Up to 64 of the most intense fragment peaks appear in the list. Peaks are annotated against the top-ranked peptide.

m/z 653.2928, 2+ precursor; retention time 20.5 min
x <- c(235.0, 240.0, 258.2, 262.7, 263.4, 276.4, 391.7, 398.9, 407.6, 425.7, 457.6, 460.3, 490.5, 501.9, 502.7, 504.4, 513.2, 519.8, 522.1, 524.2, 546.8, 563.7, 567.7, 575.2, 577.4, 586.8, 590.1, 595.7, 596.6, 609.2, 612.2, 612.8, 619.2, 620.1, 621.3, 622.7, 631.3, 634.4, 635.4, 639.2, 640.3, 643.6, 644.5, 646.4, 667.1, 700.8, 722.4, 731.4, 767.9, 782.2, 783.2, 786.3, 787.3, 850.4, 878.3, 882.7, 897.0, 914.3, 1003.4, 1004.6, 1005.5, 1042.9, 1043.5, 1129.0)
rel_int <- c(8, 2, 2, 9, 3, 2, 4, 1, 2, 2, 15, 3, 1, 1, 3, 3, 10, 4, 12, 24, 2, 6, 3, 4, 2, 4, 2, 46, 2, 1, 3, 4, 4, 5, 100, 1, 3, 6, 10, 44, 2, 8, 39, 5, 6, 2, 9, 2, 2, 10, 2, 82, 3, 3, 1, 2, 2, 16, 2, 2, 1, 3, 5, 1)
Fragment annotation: y4 = 524.2; y5 = 639.2; y6 = 786.3; y7 = 914.3; y7^2 = 457.6; y8 = 1043.5; y8^2 = 522.1; y9^2 = 595.7; b2 = 262.7; b5 = 667.1; b6 = 782.2; y8-H2O^2 = 513.2; a2 = 235.0; parent-H2O^2 = 644.5; y5 isotope = 640.3; b6 isotope = 783.2; y6 isotope = 787.3
Candidates:
1. DFEKFDTM[Oxidation]TR | secure, 99%
PTMs: oxidation on M8
Calculated mass: 1304.5707 Da
Mass error: +0.3 ppm
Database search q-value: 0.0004
Protein's organism: Trichococcus patagoniensis
Observed mass: 1304.571 Da

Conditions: This sample is of Trichococcus patagoniensis origin. Protease: trypsin. The peptide ions were fragmented by CID; the mass spectrometer was LTQ Orbitrap. Fragment m/z values are accurate only to about 0.5.